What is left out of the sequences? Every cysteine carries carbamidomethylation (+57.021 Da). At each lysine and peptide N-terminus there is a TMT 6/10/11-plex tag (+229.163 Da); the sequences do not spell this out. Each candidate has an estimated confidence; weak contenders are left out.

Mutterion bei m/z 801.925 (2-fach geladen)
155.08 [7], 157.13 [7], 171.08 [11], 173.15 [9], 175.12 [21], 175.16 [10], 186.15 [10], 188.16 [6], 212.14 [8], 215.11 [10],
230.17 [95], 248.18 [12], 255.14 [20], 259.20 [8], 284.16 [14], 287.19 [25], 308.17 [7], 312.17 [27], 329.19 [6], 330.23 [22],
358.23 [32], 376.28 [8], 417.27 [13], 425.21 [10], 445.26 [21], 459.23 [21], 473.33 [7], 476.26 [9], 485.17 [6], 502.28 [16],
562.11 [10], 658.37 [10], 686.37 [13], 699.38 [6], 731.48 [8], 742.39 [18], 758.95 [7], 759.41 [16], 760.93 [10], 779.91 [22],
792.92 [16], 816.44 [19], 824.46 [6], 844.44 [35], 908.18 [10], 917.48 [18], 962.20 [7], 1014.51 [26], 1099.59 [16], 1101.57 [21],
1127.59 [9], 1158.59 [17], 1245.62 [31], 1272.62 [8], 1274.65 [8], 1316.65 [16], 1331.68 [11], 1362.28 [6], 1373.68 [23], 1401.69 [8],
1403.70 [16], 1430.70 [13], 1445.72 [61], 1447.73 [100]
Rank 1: GASGP[Oxidation]AGTP[Oxidation]GLFGPR
Reliability: moderate
Assignments: 175.12: y1 +R | 329.19: y3 +GP | 476.26: y4 +F | 759.41: y7 +P[Oxidation]GL | 917.48: y9 +GT | 1101.57: y11 +P[Oxidation]A | 1158.59: y12 +G | 1245.62: y13 +S | 1316.65: y14 +A | 287.19: b1 +G | 358.23: b2 +A | 445.26: b3 +S | 502.28: b4 +G | 686.37: b6 +P[Oxidation]A | 844.44: b8 +GT | 1014.51: b10 +P[Oxidation]G | 1127.59: b11 +L | 1274.65: b12 +F | 1331.68: b13 +G | 255.14: y2-NH3 | 312.17: y3-NH3 | 459.23: y4-NH3 | 742.39: y7-NH3 | 259.20: a1 | 330.23: a2 | 417.27: a3 | 658.37: a6 | 816.44: a8 | 1099.59: a11 | 792.92: p-H2O(2+) | 155.08: int. GP | 171.08: int. GP[Oxidation] | 284.16: int. P[Oxidation]GL | 230.17: cleaved tag

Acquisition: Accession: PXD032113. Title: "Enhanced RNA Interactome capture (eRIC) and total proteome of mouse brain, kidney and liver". Derived from Mus musculus. Sample conditions: strain: C57BL/6J; genotype: wild type. The proteins had been digested by trypsin. The experiment used Orbitrap Fusion Lumos as its mass spectrometer.